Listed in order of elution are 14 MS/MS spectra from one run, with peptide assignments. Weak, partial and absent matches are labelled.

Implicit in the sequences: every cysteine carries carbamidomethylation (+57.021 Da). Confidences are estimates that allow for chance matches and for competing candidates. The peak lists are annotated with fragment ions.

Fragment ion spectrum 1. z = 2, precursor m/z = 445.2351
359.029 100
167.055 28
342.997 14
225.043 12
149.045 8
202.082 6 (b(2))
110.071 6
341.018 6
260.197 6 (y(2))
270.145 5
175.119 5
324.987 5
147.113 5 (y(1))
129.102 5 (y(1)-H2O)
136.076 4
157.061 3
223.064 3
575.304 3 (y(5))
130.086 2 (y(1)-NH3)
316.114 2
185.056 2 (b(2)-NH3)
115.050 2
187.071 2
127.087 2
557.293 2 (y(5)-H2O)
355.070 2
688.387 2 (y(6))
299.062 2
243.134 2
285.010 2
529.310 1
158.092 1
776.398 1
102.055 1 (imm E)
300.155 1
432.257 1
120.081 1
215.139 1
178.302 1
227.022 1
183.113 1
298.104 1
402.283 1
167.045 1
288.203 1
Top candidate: SNLEGELK
Confidence in the match: moderate, 80%
Lower-ranked matches: something unlisted, very weak, 20%

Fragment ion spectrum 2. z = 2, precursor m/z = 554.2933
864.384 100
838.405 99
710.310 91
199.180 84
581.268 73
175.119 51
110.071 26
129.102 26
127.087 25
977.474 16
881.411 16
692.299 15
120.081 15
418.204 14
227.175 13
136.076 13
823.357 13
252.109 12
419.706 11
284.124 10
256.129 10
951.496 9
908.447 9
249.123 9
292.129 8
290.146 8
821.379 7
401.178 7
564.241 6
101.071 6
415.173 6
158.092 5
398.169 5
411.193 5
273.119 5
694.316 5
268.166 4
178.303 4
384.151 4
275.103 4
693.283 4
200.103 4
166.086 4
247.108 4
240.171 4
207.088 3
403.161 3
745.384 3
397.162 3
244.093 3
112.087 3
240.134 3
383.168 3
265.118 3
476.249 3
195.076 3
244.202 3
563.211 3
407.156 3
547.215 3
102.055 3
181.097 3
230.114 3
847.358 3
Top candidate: unidentified

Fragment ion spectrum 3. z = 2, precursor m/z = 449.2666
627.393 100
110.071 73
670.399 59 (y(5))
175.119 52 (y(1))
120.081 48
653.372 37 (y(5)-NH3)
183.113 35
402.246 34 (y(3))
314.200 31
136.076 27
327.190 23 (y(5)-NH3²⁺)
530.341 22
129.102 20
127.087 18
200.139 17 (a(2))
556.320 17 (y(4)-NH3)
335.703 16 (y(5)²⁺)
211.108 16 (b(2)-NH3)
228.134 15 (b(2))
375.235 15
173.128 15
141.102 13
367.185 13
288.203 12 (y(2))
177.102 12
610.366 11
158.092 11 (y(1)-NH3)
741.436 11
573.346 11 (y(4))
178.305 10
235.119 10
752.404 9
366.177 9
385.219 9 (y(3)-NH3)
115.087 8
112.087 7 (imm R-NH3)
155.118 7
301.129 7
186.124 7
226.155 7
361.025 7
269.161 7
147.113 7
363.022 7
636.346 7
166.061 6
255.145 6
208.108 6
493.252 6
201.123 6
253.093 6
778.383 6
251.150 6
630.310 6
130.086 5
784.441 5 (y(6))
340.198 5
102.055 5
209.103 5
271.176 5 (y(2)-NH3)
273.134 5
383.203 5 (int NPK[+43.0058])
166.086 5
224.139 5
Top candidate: INPK[+43.0058]NLR
Confidence in the match: strong, 90%
Lower-ranked matches: nothing close
Precursor mass error: -0.6 ppm | Cleavages seen: 6 of 6 | Taxon: Scylla paramamosain

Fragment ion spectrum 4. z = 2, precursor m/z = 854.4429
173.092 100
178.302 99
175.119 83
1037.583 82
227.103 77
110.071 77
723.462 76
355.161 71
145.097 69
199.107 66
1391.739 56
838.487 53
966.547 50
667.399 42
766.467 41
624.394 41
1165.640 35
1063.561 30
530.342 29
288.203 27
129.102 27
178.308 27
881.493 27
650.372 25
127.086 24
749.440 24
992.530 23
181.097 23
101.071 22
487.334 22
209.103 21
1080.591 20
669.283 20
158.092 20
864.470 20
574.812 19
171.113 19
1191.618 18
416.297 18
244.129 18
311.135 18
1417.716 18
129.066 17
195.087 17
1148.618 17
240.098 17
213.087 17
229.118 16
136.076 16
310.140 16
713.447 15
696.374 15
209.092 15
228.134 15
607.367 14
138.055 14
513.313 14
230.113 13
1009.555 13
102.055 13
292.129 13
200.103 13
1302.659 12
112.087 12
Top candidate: no reliable match

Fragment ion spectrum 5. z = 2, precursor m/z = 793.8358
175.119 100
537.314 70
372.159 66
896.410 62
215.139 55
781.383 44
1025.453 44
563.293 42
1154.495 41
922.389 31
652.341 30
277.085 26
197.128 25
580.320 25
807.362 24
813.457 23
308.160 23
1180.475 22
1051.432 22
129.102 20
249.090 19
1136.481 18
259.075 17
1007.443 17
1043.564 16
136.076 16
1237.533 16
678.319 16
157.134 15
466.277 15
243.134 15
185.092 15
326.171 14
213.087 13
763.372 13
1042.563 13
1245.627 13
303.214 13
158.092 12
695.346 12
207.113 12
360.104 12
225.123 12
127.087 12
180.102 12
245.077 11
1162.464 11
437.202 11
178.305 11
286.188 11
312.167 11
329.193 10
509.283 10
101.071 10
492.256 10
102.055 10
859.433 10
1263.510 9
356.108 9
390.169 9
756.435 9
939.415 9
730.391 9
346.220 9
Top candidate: no reliable match

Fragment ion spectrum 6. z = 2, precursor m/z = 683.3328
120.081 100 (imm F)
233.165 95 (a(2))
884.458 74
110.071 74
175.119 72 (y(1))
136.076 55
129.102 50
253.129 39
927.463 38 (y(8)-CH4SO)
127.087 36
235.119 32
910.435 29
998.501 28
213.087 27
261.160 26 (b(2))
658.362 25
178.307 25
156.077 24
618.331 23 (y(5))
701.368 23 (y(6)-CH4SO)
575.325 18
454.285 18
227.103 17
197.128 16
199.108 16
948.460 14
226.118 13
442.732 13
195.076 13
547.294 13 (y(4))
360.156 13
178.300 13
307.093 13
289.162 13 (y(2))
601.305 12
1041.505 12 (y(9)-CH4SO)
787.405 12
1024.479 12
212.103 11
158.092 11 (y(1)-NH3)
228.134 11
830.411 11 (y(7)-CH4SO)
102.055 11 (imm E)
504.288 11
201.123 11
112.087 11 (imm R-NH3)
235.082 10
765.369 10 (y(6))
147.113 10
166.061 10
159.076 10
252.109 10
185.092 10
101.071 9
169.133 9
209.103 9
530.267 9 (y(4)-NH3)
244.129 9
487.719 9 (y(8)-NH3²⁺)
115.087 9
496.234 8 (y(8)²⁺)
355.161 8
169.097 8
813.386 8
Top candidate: FINPEM[+15.9949]ASK[+43.0058]NR
Confidence in the match: strong, 90%
Lower-ranked matches: nothing close
Precursor mass error: +0.3 ppm | Cleavages seen: 7 of 10 | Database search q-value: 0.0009 | Taxon: Scylla paramamosain

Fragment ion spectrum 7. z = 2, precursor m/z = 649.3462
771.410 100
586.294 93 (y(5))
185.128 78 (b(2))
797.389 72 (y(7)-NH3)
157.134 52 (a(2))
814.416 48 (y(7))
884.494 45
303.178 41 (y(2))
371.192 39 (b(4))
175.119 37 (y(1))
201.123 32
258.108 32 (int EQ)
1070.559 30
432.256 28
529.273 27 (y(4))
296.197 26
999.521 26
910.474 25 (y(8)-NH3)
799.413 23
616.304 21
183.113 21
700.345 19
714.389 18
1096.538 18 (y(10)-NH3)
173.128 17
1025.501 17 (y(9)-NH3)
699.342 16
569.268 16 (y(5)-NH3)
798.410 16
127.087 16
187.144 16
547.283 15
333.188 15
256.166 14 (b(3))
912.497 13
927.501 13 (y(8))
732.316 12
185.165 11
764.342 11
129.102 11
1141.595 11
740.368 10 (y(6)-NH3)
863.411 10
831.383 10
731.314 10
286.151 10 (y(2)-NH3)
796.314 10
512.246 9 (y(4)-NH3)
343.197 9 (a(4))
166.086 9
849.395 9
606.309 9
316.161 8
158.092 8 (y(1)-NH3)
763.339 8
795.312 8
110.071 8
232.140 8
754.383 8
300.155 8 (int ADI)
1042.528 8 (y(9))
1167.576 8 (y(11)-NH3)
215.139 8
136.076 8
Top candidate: LAADIGK[+43.0058]GPEQR
Confidence in the match: moderate, 80%
Lower-ranked matches: something unlisted, very weak, 20%

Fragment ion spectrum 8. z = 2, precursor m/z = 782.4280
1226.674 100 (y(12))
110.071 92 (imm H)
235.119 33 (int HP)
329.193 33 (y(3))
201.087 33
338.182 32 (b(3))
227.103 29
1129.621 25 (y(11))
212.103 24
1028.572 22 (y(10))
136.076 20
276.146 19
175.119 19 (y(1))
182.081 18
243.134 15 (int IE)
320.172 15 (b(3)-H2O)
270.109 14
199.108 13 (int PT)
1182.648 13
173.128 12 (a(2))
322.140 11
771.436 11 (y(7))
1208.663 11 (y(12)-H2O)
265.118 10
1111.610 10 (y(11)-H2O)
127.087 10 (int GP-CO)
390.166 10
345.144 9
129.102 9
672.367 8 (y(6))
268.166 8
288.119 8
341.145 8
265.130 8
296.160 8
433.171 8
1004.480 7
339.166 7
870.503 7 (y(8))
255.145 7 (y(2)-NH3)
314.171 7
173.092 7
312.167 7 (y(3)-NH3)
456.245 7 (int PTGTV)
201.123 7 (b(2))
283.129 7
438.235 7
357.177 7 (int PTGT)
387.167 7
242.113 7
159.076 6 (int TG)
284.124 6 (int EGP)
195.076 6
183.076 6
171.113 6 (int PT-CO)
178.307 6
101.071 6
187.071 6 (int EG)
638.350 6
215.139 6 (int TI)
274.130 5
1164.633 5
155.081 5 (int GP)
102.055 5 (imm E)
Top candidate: TVHPTGTVVTIEGPR
Confidence in the match: very strong, 99%
Lower-ranked matches: nothing close
Precursor mass error: -0.1 ppm | Cleavages seen: 9 of 14 | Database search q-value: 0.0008 | Taxon: Scylla paramamosain

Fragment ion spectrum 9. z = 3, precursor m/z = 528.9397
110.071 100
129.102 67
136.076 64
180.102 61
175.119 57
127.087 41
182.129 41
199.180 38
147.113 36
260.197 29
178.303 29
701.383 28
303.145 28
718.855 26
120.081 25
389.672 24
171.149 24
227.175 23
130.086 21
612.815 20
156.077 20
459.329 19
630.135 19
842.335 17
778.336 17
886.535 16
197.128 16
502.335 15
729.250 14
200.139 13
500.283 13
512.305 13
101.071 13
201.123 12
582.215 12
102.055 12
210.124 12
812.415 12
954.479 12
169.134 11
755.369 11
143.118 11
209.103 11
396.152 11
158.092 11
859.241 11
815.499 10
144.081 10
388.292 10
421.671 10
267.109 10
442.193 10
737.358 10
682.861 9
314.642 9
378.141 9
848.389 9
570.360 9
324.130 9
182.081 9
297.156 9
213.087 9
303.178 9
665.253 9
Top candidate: no confident match

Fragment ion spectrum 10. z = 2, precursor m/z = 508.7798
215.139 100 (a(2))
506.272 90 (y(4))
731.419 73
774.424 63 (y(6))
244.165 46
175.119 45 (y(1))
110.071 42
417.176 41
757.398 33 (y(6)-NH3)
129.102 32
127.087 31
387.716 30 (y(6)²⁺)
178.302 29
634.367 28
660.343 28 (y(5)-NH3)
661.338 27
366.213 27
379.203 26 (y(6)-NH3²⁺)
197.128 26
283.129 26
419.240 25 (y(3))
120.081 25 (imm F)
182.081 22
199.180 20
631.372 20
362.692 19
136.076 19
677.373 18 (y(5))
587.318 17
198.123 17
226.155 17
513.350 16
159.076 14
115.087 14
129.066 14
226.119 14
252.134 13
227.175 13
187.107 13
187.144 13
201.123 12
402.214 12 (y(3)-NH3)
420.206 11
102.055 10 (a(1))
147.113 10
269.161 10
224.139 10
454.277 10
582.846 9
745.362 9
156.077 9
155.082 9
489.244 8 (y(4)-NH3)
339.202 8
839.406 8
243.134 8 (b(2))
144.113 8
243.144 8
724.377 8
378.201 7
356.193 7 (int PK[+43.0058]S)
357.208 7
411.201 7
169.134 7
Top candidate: EIPK[+43.0058]SPFR
Confidence in the match: strong, 90%
Lower-ranked matches: nothing close
Precursor mass error: -0.0 ppm | Cleavages seen: 5 of 7 | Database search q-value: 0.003 | Taxon: Scylla paramamosain

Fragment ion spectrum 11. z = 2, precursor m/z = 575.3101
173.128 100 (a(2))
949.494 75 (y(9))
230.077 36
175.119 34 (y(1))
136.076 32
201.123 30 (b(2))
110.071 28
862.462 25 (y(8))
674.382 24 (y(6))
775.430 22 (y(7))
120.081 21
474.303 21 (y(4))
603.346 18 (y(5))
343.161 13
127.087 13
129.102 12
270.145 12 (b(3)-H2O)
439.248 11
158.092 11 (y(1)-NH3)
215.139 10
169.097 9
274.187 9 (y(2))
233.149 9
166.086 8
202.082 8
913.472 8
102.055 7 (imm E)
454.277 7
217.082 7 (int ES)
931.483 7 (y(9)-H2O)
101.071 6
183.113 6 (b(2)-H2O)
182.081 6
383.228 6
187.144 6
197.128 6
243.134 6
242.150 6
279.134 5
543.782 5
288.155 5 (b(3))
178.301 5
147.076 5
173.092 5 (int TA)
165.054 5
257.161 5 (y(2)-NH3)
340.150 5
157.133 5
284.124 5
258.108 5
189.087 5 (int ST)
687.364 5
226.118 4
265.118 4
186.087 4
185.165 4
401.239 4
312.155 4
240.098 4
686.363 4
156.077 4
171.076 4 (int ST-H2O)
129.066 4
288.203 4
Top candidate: SLSSTAESLVR
Confidence in the match: very strong, 99%
Lower-ranked matches: nothing close
Precursor mass error: +1.7 ppm | Cleavages seen: 8 of 10 | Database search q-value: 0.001 | Taxon: Scylla paramamosain

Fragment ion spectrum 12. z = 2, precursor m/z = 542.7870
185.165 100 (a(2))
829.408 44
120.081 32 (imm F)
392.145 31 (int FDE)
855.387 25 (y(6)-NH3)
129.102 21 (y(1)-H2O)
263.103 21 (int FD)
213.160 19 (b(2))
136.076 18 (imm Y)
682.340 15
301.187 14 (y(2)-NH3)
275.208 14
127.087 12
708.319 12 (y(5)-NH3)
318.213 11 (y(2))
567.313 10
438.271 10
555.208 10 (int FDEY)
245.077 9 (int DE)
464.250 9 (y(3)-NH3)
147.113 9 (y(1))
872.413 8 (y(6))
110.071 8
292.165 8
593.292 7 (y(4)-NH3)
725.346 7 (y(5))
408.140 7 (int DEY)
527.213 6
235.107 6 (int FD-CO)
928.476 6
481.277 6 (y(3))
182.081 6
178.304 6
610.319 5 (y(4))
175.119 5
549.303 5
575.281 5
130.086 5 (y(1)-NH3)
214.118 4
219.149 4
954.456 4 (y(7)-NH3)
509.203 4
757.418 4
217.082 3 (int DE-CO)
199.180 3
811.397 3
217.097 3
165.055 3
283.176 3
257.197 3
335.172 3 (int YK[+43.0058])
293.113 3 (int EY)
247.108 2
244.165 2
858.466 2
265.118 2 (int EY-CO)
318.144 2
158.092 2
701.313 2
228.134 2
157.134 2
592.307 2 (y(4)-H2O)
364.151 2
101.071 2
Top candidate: LVFDEYK[+43.0058]K
Confidence in the match: moderate, 65%
Lower-ranked matches: [+43.0058]-LVFDEYKK, very weak, 20%; something unlisted, very weak, 15%
The site of the modification is ambiguous.

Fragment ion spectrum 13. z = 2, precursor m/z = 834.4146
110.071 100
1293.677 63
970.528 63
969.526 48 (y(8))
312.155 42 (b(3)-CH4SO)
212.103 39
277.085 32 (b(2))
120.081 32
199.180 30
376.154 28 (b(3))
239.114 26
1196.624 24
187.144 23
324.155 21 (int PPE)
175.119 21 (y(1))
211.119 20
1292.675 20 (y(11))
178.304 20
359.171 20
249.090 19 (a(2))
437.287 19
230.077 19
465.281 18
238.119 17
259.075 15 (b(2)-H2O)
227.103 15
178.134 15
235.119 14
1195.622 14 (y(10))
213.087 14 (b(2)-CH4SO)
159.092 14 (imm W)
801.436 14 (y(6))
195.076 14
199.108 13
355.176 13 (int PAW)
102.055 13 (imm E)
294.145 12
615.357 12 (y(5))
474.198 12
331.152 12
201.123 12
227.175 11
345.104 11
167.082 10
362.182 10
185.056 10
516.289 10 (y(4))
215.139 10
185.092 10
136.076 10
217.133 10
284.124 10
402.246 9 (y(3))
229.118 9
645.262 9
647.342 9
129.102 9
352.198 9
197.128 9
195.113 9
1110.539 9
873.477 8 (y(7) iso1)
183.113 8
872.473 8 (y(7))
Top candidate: M[+15.9949]EVPPEPAWVNNIR
Confidence in the match: very strong, 99%
Lower-ranked matches: nothing close
Precursor mass error: +0.6 ppm | Cleavages seen: 10 of 13 | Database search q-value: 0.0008

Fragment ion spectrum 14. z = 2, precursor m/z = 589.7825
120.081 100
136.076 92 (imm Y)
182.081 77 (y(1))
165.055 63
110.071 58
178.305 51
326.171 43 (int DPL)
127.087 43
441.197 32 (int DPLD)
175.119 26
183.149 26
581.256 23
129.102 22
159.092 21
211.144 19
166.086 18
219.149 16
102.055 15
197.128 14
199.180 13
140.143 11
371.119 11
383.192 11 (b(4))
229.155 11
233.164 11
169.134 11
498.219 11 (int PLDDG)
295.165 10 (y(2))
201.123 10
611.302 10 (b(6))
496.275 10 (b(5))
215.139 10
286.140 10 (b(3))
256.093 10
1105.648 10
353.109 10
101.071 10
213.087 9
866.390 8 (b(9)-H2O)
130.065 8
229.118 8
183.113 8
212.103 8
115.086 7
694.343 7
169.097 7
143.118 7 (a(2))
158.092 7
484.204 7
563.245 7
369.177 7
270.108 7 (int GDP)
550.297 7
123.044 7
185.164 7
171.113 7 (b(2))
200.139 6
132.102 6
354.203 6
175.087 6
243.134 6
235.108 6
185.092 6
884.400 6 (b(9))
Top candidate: IGDPLDDGTLY
Confidence in the match: very strong, 99%
Lower-ranked matches: nothing close
Precursor mass error: +0.1 ppm | Cleavages seen: 7 of 10 | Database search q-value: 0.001 | Taxon: Scylla paramamosain

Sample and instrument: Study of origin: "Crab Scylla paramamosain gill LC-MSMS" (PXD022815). Source organism: Scylla paramamosain. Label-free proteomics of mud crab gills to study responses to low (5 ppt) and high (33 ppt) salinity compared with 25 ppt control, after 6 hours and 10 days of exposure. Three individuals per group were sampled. Enzymatic digestion was performed using trypsin. Instrument: Orbitrap Fusion Lumos; fragmentation: HCD.